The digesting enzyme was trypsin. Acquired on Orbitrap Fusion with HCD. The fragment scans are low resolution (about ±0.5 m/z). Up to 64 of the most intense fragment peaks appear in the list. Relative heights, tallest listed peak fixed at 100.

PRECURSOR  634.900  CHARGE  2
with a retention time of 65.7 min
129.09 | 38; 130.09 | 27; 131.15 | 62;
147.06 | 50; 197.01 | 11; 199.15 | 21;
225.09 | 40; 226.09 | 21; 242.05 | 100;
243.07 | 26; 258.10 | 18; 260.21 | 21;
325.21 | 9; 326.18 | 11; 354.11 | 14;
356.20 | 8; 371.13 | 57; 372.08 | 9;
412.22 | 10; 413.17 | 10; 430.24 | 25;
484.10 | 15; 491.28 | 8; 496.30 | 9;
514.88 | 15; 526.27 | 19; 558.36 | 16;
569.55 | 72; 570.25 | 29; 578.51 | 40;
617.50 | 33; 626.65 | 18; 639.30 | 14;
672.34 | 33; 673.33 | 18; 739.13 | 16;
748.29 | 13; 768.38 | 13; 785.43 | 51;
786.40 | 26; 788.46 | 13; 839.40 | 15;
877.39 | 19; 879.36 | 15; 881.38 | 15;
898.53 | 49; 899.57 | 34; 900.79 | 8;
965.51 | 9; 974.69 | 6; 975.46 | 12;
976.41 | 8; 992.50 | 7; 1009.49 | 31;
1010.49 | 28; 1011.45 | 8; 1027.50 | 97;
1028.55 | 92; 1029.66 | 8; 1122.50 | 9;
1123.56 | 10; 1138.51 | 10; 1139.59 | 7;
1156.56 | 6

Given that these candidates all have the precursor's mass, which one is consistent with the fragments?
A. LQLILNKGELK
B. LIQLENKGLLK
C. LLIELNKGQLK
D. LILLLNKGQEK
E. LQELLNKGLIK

(E)
Matched ions (b and y): 8 for A, 9 for B, 7 for C, 3 for D and 15 for E.

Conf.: 0.99
Assignments: 129.09 -> y1-18, 147.06 -> y1, 225.09 -> b2-17, 242.05 -> b2, 260.21 -> y2, 354.11 -> b3-17, 356.20 -> y3-17, 371.13 -> b3, 372.08 -> b3 isotope, 412.22 -> y4-18, 413.17 -> y4-17, 430.24 -> y4, 484.10 -> b4, 558.36 -> y5, 578.51 -> y10^2+, 672.34 -> y6, 673.33 -> y6 isotope, 768.38 -> y7-17, 785.43 -> y7, 786.40 -> y7 isotope, 839.40 -> b7, 879.36 -> b8-17, 898.53 -> y8, 899.57 -> y8 isotope, 992.50 -> b9-17, 1009.49 -> b9, 1027.50 -> y9, 1122.50 -> b10